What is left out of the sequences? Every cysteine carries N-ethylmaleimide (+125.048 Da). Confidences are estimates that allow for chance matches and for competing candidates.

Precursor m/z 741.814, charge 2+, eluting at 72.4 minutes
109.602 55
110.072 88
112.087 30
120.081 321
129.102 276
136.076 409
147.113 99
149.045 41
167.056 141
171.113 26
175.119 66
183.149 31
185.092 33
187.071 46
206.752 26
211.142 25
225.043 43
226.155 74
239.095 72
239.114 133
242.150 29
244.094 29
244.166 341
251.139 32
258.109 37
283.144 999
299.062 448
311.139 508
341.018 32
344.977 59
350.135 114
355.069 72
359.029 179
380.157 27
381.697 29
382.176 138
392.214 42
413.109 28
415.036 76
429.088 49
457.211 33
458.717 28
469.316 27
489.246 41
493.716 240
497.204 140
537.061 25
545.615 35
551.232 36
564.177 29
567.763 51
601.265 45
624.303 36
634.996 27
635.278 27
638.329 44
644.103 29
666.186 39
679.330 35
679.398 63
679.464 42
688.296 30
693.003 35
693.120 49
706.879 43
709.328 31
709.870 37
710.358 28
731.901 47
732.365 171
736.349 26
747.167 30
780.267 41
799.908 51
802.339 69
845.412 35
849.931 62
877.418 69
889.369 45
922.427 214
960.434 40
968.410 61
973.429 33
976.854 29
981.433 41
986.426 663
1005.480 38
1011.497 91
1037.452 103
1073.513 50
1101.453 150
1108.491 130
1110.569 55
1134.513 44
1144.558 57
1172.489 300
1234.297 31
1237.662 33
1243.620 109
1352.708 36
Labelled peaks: y1 147.113, y3 457.211, y5 601.265, y6 688.296, y7 802.339, y8 889.369, y9 986.426, y9 2+ 493.716, y10 1101.453, y10 2+ 551.232, y11 1172.489, b2 311.139, b3 382.176, b4 497.204, y1-H2O 129.102, y6-CH4SO 624.303, y9-CH4SO 922.427, y9-H2O 968.410, y10-CH4SO 1037.452, y11-CH4SO 1108.491, a2 283.144, PS internal 185.092, AD internal 187.071, YAD internal 350.135, imm. F 120.081, imm. Y 136.076
Matches:
* FYADPSNSGSYM(+15.99)K	near certain
Modified residues: oxidation on M12; Monoisotopic mass: 1481.6133 Da

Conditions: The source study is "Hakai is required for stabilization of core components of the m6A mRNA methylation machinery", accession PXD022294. The sample under study is from Drosophila melanogaster. Conditions of this sample: strain: S2R+; material: cells; genotype: control knockdown (lacZ dsRNA). Peptides were generated by digestion with trypsin. Fragmentation was carried out by HCD, with Q Exactive Plus as the instrument.